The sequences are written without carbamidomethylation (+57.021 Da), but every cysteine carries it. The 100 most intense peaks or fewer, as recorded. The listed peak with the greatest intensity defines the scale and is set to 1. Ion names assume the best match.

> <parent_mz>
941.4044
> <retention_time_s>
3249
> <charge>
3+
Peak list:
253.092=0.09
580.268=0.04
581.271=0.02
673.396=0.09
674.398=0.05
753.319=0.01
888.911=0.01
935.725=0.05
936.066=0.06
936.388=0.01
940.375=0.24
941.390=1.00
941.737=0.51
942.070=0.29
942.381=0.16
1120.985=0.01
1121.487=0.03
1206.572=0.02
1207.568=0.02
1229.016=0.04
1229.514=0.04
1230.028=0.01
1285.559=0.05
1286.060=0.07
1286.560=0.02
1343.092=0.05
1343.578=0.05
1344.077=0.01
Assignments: y14^2+ (888.911) | y18^2+ (1120.985) | y20^2+ +SE (1229.016) | y21^2+ +L (1285.559) | y22^2+ +D (1343.092) | b2 +HD (253.092) | prec-17^3+ (935.725) | prec-17^3+ isotope (936.066) | y20^2+ isotope (1229.514) | y21^2+ isotope (1286.060) | y21^2+ 2nd isotope (1286.560)
Possible peptides: {"HDLSEGEYDQCHACRHPINAQER": "60%", "something unlisted": "40%"}
Neutral mass: 2821.191 Da

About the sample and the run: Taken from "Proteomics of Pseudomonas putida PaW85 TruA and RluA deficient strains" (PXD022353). Organism: Pseudomonas putida KT2440. Experimental condition: strain: PaW85 (KT2440 isogenic); material: whole cells; genotype: wild type; medium: M9 glucose + casamino acids; time: mid-log phase. Protease for the digest: trypsin. Run on LTQ Orbitrap XL.